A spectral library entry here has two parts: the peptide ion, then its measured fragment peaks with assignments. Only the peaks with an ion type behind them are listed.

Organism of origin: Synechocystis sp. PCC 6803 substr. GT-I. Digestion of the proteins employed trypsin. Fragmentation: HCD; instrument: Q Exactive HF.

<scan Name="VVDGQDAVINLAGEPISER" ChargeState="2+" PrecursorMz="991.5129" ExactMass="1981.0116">
<mzs>171.15 175.12 186.09 199.14 244.09 272.12 286.14 301.11 304.16 314.17 371.19 372.15 391.19 399.22 400.18 416.14 482.23 499.25 504.28 584.30 596.27 601.33 614.28 657.32 667.30 668.29 685.31 730.37 756.39 766.37 767.36 784.38 787.39 840.42 858.43 897.47 971.52 994.48 1011.51 1067.55 1068.54 1085.56 1107.58 1124.60 1178.61 1181.62 1198.64 1280.69 1297.71 1368.75 1483.78 1611.84 1668.86 1766.86 1783.88</mzs>
<intensities>136 102 20 98 20 10 87 93 27 56 24 27 145 23 79 110 17 59 17 49 41 679 98 46 72 61 279 70 28 34 40 155 528 10 550 53 257 10 34 19 44 789 23 79 19 39 1000 20 365 196 262 27 43 18 97</intensities>
<ion>"a2" "y1" "internal GQ" "b2" "internal QD" "internal VDG" "internal DAV" "internal DGQ" "y2" "b3" "b4" "internal GQDA" "y3" "internal DAVI" "internal VDGQ" "internal DGQD" "b5-NH3" "b5" "y4" "y5-NH3" "b6-H2O" "y5" "b6" "a7" "b7-H2O" "b7-NH3" "b7" "y6" "a8" "b8-H2O" "b8-NH3" "b8" "y7" "y8-H2O" "y8" "b9" "y9" "b10-NH3" "b10" "y10-H2O" "y10-NH3" "y10" "b11-NH3" "b11" "b12-NH3" "y11-NH3" "y11" "y12-NH3" "y12" "y13" "y14" "y15" "y16" "y17-NH3" "y17"</ion>
</scan>
Conf.: very strong

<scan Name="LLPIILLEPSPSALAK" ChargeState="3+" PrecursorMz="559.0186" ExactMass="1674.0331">
<mzs>130.09 147.11 157.10 183.15 185.09 199.18 211.14 218.15 227.18 243.13 293.68 324.23 340.26 369.21 385.72 409.32 437.31 453.35 469.30 489.30 522.40 550.40 553.30 586.36 663.48 673.39 679.44 752.43 770.44 881.48 899.48</mzs>
<intensities>43 70 230 398 258 793 591 66 416 69 193 677 55 56 417 50 631 46 64 53 85 443 52 868 311 277 203 80 1000 76 69</intensities>
<ion>"y1-NH3" "y1" "internal PS-CO" "internal LP-CO" "internal PS" "a2" "internal LP" "y2" "b2" "internal LE" "y6++" "b3" "internal IIL" "internal PSAL" "y8++" "a4" "b4" "internal IILL" "internal ILLE" "y5" "a5" "b5" "internal PSPSAL" "y6" "b6" "y7" "internal PIILLE" "y8-H2O" "y8" "y9-H2O" "y9"</ion>
</scan>
Conf.: very strong

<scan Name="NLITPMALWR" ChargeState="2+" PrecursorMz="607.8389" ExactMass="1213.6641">
<mzs>86.10 87.06 175.12 199.18 200.14 215.14 227.18 228.13 300.14 313.22 341.22 361.20 387.21 442.26 474.28 676.36 773.41 857.44 874.46 987.55</mzs>
<intensities>632 24 75 23 1000 132 25 589 19 20 305 26 113 43 32 42 667 23 723 608</intensities>
<ion>"imm. L/I" "a1" "y1" "internal LI-CO" "a2" "internal IT" "internal LI" "b2" "internal PMA" "a3" "b3" "y2" "y6++" "b4" "y3" "y5" "y6" "y7-NH3" "y7" "y8"</ion>
</scan>
Conf.: very strong

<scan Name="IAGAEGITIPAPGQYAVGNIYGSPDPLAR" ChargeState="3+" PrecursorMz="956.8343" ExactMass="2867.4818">
<mzs>200.14 228.13 235.11 242.15 246.16 258.11 271.14 283.14 285.16 313.19 315.13 329.15 414.24 442.23 446.20 451.23 456.29 471.26 481.24 499.25 517.24 584.34 594.33 612.34 614.29 616.31 668.37 685.39 695.37 713.38 755.40 808.46 812.43 826.47 929.46 937.97 975.49 994.56 1013.01 1013.51 1022.02 1088.57 1202.62 1242.62 1259.64 1276.69 1341.69 1358.71 1429.74 1510.78 1592.82</mzs>
<intensities>26 22 22 34 49 21 35 181 27 33 20 44 23 52 75 70 759 62 32 169 115 77 24 141 108 104 283 20 389 178 145 271 523 229 67 189 1000 109 23 72 169 135 124 68 512 59 29 164 120 26 61</intensities>
<ion>"internal NI-CO" "internal NI" "internal YA" "b3" "y2" "internal GAE" "internal VGN" "internal PGQ" "internal GNI" "b4" "internal GAEG" "internal AGAE" "a5" "b5" "internal PGQY" "internal PAPGQ" "y4" "a6" "b6-H2O" "b6" "internal PGQYA" "a7" "b7-H2O" "b7" "internal PAPGQY" "internal PGQYAV" "y6" "a8" "b8-H2O" "b8" "y7" "b9-H2O" "y8" "b9" "y18-NH3++" "y18++" "y9" "b11" "y20-H2O++" "y20-NH3++" "y20++" "y10" "y11" "y12-NH3" "y12" "b14" "y13-NH3" "y13" "y14" "b16" "y15"</ion>
</scan>
Conf.: very strong